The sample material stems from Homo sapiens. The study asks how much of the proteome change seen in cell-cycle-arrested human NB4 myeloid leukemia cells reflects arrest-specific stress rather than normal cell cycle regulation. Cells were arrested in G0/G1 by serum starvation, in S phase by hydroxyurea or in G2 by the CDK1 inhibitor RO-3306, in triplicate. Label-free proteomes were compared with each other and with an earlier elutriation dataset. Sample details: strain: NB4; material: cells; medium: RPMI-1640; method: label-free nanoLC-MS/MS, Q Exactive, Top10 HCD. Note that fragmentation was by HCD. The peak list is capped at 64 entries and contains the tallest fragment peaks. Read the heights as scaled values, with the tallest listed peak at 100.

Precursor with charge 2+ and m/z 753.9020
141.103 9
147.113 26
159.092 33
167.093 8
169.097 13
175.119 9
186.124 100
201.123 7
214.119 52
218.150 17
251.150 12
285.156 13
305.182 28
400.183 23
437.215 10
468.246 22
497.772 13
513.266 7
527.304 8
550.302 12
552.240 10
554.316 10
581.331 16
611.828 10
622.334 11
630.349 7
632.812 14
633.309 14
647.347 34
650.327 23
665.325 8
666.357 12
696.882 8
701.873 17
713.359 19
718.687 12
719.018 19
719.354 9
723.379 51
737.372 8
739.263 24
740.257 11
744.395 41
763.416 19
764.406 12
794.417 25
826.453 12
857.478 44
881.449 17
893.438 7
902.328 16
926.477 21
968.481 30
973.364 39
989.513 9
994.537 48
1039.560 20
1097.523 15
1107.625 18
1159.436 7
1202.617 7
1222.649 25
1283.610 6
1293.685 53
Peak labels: {"147.113": "y1 +K", "218.150": "y2 +A", "305.182": "y3 +S", "468.246": "y4 +Y", "581.331": "y5 +L", "744.395": "y6 +Y", "857.478": "y7 +L", "994.537": "y8 +H", "497.772": "y8^2+", "1107.625": "y9 +L", "554.316": "y9^2+", "1222.649": "y10 +D", "611.828": "y10^2+", "1293.685": "y11 +A", "647.347": "y11^2+", "696.882": "y12^2+ +V", "214.119": "b2 +NV", "285.156": "b3 +A", "400.183": "b4 +D", "513.266": "b5 +L", "650.327": "b6 +H", "763.416": "b7 +L", "926.477": "b8 +Y", "1039.560": "b9 +L", "1202.617": "b10 +Y", "201.123": "y2-NH3", "186.124": "a2", "622.334": "a6", "251.150": "internal-LH", "437.215": "internal-ADLH"}
Hits:
- NVADLHLYLYSAK	0.99
Chemical formula: C70H107N17O20
Precursor error: +1.1 ppm
Bonds covered: 12 of 12
From protein: Glycine--tRNA ligase (GARS1, P41250)
Protein's organism: Homo sapiens
Order not fixed by the main ion series: none